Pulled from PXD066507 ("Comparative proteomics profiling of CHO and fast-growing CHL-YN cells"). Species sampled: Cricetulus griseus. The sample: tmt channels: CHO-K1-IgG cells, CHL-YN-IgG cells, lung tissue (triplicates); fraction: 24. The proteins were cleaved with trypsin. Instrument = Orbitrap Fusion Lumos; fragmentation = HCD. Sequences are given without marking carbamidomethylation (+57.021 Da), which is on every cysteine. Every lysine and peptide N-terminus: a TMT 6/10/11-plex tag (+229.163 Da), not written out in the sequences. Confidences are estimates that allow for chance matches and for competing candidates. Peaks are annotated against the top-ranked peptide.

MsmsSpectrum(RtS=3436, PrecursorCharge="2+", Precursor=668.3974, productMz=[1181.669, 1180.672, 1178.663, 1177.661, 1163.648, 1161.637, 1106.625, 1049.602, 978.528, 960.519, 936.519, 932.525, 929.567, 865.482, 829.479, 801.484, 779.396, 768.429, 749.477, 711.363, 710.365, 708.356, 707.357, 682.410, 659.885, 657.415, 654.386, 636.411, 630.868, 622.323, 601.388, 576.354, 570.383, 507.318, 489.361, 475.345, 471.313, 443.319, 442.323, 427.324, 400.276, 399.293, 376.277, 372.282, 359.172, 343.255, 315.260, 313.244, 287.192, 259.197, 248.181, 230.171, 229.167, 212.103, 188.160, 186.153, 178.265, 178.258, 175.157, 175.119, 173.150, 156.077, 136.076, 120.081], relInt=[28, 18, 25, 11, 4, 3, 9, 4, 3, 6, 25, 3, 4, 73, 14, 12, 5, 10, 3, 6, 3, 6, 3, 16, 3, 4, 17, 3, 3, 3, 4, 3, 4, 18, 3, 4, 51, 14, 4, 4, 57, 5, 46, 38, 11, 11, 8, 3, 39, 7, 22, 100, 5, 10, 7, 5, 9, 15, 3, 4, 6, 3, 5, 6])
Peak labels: 376.277 y1 +K; 507.318 y2 +M; 654.386 y3 +F; 768.429 y4 +N; 865.482 y5 +P; 936.519 y6 +A; 1049.602 y7 +I; 287.192 b1 +G; 400.276 b2 +I; 471.313 b3 +A; 682.410 b5 +PN; 829.479 b6 +F; 960.519 b7 +M; 259.197 a1; 372.282 a2; 443.319 a3; 801.484 a6; 932.525 a7; 659.885 precursor-NH3²⁺; 212.103 internal PN; 359.172 internal PNF; 120.081 Imm-F; 230.171 tag ion
Candidate peptides:
- GIAPNFMK (98%)
Modifications: only the fixed ones
Elemental formula: C56[13C]8H104N12[15N]2O14S
Calculated mass: 1334.7786 Da
Error: +1.2 ppm
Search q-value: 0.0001
Measured neutral mass: 1334.780 Da